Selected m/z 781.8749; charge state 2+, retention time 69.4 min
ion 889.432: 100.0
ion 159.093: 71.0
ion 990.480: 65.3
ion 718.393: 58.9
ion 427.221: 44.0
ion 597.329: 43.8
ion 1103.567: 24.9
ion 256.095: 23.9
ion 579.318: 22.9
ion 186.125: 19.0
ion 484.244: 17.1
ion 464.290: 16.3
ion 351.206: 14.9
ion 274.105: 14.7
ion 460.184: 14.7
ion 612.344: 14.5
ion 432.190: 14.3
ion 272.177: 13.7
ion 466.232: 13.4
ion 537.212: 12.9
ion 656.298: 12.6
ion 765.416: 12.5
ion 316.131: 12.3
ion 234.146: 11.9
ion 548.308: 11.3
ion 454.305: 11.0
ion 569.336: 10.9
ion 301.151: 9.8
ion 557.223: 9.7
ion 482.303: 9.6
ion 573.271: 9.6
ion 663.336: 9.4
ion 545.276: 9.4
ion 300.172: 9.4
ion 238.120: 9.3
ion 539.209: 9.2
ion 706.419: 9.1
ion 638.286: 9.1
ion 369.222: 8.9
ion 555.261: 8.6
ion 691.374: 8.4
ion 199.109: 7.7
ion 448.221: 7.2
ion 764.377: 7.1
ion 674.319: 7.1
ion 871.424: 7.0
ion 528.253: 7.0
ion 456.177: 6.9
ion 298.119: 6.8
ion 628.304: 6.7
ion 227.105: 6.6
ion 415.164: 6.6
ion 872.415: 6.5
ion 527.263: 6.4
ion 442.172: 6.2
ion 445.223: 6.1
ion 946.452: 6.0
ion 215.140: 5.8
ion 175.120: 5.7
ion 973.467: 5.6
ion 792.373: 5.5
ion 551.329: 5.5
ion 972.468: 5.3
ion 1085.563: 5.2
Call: GSEWLTPEDNTVSK
Conf.: almost certain
Formula: C67H103N17O26
Monoisotopic mass: 1561.7260 Da
Mass error: +5.9 ppm
Bonds covered: 8 of 13
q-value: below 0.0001
From protein: protein-tyrosine-phosphatase (A0A8R1WPE9)
Annotated peaks:
immonium W	159.093
int TP	199.109
int LT	215.140
int PE	227.105
y2	234.146
b3-H2O	256.095
int WL-CO	272.177
b3	274.105
int EW-H2O	298.119
int WL	300.172
int EW	316.131
a4	432.190
b4-H2O	442.172
y8++	445.223
int PEDN	456.177
b4	460.184
a5	545.276
y5	548.308
b5-H2O	555.261
int PEDNT	557.223
b5	573.271
int PEDNTV	656.298
y6	663.336
b6	674.319
y7	792.373
y8-H2O	871.424
y8	889.432
y9-H2O	972.468
y9-H2O M+1	973.467
y9	990.480
y10-H2O	1085.563
y10	1103.567

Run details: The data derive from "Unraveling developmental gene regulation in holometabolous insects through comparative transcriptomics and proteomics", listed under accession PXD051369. The origin of the sample is Bombyx mori. Sample details: material: whole animal; time: egg, freshly laid (white); stage: egg. The peptides result from digestion with trypsin. Spectra were acquired by HCD fragmentation; the instrument was Orbitrap Exploris 480.